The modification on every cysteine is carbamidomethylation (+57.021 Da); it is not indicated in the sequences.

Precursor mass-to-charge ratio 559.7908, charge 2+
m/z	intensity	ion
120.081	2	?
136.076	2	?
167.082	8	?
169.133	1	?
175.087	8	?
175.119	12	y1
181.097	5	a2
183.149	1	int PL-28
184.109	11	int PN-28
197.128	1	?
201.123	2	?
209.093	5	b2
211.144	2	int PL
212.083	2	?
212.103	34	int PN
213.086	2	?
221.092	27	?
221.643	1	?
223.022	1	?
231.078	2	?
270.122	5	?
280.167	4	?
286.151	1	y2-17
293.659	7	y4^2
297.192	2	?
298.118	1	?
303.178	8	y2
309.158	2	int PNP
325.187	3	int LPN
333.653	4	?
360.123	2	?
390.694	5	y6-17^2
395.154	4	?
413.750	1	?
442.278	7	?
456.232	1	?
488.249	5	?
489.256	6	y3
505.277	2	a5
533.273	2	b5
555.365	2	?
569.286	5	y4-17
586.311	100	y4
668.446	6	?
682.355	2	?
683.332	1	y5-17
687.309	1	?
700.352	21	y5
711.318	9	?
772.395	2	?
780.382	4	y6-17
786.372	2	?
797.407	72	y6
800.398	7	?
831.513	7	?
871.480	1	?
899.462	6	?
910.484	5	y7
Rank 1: [Gln->pyro-Glu]-QPLPNPWQR
Conf.: 99%
Mods: cyclisation to pyroglutamate on the N-terminus; Chemical formula: C52H75N15O13; Calculated mass: 1117.5669 Da; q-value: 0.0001; Measured neutral mass: 1117.567 Da; Order not fixed by the main ion series: Q1-P2

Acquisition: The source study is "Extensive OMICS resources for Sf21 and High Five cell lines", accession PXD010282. The study's record names Spodoptera frugiperda and Trichoplusia ni. Conditions of this sample: strain: High Five; material: cells; extract: tryptic peptides, high pH reversed-phase prefractionated; method: MaxQuant Andromeda peak list, HCD FTMS. The enzyme used for digestion was trypsin. Multiply charged fragments may be listed at their singly charged m/z, since the data were charge-deconvoluted.